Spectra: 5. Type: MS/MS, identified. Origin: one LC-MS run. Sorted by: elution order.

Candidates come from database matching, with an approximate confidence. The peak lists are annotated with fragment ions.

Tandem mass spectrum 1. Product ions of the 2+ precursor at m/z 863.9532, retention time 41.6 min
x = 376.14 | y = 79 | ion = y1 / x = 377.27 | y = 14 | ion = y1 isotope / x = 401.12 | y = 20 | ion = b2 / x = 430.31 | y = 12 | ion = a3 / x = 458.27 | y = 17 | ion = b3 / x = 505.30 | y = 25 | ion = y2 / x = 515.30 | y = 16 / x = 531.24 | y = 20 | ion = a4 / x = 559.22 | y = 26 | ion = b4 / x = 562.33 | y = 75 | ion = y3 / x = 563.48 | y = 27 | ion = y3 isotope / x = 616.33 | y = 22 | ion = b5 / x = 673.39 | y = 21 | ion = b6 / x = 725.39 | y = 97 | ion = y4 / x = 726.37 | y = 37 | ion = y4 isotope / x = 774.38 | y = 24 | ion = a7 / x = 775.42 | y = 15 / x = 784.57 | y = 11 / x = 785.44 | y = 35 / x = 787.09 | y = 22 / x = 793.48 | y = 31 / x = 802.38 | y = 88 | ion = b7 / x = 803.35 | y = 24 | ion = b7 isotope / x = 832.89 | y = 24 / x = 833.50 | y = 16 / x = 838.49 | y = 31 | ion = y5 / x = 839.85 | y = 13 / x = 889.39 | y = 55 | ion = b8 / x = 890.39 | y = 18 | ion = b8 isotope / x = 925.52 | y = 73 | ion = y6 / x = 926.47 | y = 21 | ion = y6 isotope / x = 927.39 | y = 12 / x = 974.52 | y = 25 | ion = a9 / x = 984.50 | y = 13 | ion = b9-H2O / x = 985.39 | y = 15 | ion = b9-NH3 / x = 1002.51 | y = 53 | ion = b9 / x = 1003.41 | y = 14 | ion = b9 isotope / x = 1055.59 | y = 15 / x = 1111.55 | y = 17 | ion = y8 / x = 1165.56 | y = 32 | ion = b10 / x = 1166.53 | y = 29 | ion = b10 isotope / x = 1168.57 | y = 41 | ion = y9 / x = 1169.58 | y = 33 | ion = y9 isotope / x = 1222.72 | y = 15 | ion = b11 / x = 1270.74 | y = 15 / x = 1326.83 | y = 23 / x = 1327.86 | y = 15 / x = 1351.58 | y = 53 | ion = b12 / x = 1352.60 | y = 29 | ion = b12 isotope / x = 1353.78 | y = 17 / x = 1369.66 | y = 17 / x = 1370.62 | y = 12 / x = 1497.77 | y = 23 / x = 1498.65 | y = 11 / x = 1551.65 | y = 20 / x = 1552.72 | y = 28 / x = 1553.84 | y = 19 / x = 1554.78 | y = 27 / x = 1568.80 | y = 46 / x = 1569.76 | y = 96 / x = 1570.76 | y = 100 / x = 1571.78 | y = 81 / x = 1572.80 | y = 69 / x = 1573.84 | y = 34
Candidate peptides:
1. [+229.1629]-GNGTGGESIYGEK[+229.1629], near certain, 99%
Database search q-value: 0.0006

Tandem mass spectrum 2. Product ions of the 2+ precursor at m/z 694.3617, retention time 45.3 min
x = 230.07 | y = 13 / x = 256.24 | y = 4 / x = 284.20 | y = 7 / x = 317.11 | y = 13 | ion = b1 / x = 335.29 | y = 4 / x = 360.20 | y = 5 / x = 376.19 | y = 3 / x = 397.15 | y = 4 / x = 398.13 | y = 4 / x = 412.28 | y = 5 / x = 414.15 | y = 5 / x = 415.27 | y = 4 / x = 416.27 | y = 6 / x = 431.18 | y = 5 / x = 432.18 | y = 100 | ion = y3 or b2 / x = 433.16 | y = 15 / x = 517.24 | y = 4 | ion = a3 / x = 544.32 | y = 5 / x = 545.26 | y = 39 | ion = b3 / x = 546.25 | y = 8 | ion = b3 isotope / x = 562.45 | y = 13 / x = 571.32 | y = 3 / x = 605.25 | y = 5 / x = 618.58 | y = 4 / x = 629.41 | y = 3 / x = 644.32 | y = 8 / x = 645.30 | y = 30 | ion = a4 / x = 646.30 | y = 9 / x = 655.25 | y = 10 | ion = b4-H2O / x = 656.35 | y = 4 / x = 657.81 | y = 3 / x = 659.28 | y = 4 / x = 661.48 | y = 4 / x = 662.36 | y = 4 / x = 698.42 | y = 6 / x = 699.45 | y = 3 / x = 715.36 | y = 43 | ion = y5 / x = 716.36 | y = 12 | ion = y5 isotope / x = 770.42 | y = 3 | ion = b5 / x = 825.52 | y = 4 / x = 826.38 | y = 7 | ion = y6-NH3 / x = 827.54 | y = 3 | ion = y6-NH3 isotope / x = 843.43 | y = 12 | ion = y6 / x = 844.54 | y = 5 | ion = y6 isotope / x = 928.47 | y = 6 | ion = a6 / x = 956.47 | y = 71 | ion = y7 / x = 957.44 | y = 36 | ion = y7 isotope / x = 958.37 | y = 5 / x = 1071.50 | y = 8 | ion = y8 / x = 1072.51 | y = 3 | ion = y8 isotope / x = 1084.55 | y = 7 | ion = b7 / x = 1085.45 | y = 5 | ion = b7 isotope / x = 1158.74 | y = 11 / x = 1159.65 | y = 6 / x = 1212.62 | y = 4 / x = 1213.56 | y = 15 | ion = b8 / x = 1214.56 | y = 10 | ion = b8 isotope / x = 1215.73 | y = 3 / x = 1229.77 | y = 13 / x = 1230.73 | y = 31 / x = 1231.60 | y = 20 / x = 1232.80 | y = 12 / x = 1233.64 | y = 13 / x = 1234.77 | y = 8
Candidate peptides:
1. [+229.1629]-SDIQPWQER, near certain, 99%
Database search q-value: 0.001

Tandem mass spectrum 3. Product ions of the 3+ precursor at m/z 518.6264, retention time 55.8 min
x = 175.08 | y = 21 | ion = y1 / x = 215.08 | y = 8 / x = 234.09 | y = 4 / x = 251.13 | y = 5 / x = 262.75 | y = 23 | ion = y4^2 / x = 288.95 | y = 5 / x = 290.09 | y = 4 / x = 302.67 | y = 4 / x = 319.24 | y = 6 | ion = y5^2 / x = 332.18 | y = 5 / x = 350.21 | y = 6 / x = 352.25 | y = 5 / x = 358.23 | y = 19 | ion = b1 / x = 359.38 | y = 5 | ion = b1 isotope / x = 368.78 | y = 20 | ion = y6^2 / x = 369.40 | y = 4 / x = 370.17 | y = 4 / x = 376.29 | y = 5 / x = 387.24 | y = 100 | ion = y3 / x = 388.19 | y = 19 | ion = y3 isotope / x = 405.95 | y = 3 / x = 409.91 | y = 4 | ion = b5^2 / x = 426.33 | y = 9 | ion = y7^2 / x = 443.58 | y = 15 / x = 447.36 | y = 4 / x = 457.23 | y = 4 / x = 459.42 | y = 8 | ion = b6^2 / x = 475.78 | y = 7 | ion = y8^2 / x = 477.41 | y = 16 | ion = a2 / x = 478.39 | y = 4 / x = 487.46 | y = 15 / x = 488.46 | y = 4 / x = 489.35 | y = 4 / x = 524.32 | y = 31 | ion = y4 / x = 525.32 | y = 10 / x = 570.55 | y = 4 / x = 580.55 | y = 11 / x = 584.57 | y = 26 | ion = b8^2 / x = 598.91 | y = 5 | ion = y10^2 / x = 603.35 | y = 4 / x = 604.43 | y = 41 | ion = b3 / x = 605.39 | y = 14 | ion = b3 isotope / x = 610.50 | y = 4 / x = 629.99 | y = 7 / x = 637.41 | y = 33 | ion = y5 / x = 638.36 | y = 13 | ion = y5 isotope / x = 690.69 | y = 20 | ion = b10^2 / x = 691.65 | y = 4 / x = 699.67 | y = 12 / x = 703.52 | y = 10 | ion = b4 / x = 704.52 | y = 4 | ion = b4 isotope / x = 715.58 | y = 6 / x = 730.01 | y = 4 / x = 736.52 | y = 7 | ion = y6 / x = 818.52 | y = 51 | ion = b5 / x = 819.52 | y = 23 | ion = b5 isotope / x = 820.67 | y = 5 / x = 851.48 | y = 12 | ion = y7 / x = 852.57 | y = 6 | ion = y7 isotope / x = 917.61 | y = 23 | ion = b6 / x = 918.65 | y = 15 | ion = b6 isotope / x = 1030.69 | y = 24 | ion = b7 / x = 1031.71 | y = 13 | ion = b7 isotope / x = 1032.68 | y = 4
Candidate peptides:
1. [+229.1629]-QFVVDVLHPDR, near certain, 99%
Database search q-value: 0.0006

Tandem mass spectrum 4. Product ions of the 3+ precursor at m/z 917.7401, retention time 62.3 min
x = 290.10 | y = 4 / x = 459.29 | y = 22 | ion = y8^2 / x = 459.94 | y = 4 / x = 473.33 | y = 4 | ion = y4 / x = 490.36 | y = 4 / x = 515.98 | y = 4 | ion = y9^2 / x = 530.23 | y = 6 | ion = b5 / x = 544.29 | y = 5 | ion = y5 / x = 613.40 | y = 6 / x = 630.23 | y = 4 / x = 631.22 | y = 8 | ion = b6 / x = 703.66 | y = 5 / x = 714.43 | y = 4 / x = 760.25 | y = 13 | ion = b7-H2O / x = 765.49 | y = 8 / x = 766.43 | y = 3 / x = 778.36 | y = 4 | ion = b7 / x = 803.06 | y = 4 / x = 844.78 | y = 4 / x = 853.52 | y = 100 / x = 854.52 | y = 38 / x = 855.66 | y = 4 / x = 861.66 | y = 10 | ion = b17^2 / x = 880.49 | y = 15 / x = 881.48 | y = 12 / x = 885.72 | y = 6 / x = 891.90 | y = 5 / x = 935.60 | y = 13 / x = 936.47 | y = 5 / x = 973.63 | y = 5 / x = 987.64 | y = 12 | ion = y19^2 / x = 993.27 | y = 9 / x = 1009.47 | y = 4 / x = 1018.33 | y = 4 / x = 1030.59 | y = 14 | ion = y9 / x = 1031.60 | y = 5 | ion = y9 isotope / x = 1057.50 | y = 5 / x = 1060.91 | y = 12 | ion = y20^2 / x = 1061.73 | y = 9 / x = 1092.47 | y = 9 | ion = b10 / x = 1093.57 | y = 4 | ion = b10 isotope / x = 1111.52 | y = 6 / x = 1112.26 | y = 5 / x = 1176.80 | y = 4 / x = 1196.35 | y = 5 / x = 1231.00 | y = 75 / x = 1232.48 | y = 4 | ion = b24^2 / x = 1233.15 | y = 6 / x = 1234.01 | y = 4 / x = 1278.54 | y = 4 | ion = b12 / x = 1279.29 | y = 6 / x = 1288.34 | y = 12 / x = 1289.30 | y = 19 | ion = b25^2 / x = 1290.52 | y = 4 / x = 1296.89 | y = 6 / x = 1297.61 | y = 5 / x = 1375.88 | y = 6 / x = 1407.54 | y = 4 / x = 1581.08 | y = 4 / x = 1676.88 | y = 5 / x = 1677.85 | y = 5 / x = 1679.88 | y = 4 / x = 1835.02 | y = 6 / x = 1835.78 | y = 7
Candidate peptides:
1. [+42.0106]-GDADETFENADAGASEVIPM[+15.9949]EAGQIR, very likely, 90%
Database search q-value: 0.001

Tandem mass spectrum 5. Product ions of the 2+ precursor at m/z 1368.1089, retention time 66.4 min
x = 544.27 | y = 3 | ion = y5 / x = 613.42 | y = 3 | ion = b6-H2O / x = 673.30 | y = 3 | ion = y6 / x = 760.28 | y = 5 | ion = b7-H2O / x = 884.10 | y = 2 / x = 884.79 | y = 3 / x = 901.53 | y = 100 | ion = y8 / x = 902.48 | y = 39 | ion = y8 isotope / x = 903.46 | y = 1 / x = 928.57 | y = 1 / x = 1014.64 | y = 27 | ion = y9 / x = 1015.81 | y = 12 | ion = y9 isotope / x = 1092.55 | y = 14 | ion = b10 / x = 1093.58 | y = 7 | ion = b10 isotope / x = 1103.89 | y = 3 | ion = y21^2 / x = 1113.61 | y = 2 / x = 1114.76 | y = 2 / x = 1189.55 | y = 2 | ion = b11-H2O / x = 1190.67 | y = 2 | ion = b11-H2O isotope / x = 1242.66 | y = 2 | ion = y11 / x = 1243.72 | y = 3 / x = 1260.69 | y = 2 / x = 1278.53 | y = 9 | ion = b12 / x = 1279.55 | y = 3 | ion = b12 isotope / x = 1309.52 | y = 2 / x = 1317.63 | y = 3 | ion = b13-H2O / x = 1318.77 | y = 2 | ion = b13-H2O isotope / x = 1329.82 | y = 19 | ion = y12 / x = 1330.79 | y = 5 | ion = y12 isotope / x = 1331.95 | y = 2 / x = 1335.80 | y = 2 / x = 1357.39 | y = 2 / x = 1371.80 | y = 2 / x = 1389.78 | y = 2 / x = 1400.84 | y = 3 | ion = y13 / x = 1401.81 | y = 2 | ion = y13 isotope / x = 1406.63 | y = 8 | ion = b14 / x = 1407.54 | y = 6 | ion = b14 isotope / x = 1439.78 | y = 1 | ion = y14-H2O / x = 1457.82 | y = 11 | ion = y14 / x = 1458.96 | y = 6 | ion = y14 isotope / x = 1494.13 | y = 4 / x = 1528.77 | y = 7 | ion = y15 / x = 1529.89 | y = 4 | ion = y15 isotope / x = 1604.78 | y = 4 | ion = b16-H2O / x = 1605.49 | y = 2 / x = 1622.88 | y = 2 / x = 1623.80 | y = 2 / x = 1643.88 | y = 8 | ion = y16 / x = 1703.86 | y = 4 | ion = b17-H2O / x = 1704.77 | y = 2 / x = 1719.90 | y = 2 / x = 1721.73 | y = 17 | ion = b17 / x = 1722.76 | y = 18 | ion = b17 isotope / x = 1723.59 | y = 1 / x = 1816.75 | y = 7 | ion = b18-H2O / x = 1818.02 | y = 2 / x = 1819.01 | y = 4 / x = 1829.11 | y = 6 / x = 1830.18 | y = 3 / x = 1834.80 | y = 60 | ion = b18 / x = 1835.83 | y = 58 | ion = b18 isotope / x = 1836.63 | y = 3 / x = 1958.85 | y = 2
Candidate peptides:
1. [+42.0106]-GDADETFENADAGASEVIPMEAGQIR, near certain, 99%
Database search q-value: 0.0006

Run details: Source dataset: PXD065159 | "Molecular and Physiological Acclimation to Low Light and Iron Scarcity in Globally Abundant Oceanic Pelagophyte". In terms of species, the sample is from Pelagomonas calceolata. Peptides were produced with trypsin as the protease. Tandem mass spectra were obtained on LTQ Orbitrap Velos by means of CID fragmentation. MS2 resolution: low (0.5 m/z tolerance).